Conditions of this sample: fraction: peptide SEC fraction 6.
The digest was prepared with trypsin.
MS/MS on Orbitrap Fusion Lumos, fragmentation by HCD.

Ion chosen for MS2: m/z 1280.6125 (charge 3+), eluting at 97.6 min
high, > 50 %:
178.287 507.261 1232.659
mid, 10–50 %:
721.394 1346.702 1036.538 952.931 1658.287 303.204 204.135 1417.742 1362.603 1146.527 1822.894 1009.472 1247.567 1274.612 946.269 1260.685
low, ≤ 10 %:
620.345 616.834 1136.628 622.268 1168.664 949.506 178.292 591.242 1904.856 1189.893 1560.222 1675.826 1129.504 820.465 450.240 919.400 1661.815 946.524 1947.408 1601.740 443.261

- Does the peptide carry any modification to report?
  Yes. Modification entry: carbamidomethylation on C5 and oxidation on M31.

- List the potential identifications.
  FSLNC[Carbamidomethyl]PEANLSEWEQVIFEEANPVSEVTIGM[Oxidation]VGK (near certain, 99%)

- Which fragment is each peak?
  204.135 (y2) | 303.204 (y3) | 450.240 (y4) | 507.261 (y5) | 620.345 (y6) | 721.394 (y7) | 820.465 (y8) | 949.506 (y9) | 1036.538 (y10) | 1232.659 (y12) | 616.834 (y12++) | 1346.702 (y13) | 1417.742 (y14) | 1675.826 (y16) | 1822.894 (y17) | 622.268 (b5) | 919.400 (b8) | 1146.527 (b10) | 1362.603 (b12) | 1904.856 (b16) | 443.261 (y5-CH4SO) | 1168.664 (y12-CH4SO) | 1129.504 (b10-NH3) | 1274.612 (p-H2O+++)

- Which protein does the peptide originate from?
  CTP synthase (pyrG, P0A7E7), residues 264 to 297.

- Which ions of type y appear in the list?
  y2, y3, y4, y5, y6, y7, y8, y9, y10, y12, y13, y14, y16 and y17.

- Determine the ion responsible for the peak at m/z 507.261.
  m/z 507.261 is y5: the last 5 residues (GMVGK), charge 1+.